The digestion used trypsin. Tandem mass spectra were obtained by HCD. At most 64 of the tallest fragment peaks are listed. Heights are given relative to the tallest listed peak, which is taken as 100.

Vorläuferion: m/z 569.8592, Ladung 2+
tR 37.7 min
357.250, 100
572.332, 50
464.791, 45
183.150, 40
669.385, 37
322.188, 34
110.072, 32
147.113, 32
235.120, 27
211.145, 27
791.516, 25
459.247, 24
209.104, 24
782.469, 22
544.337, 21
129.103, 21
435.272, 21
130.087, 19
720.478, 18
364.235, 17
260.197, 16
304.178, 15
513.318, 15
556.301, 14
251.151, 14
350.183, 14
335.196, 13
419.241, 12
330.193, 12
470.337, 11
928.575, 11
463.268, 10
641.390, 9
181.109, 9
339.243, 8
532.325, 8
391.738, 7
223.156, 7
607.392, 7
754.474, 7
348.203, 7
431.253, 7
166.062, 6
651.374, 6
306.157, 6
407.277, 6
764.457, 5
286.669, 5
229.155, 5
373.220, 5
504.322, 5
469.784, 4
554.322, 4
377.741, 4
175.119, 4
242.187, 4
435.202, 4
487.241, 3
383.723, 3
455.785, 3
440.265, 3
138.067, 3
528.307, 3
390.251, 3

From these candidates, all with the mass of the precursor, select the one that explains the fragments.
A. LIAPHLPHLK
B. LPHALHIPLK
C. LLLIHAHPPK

Pick B, LPHALHIPLK.

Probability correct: 99%
Peak identities: 357.250 [y3], 464.791 [y8²⁺], 183.150 [a2], 669.385 [b6], 322.188 [HAL internal], 110.072 [immonium H], 147.113 [y1], 235.120 [PH internal], 211.145 [b2], 791.516 [y7], 459.247 [HALH internal], 209.104 [HA internal], 782.469 [b7], 129.103 [y1-H2O], 435.272 [ALHI internal], 130.087 [y1-NH3], 720.478 [y6], 364.235 [LHI internal], 260.197 [y2], 513.318 [y9²⁺], 556.301 [PHALH internal], 251.151 [LH internal], 335.196 [b6²⁺], 419.241 [b4], 330.193 [b3-H2O], 470.337 [y4], 928.575 [y8], 641.390 [a6], 181.109 [HA-CO internal], 532.325 [b5], 391.738 [b7²⁺], 223.156 [LH-CO internal], 607.392 [y5], 754.474 [a7], 348.203 [b3], 651.374 [b6-H2O], 306.157 [PHA internal], 764.457 [b7-H2O], 242.187 [y2-H2O], 440.265 [b8²⁺]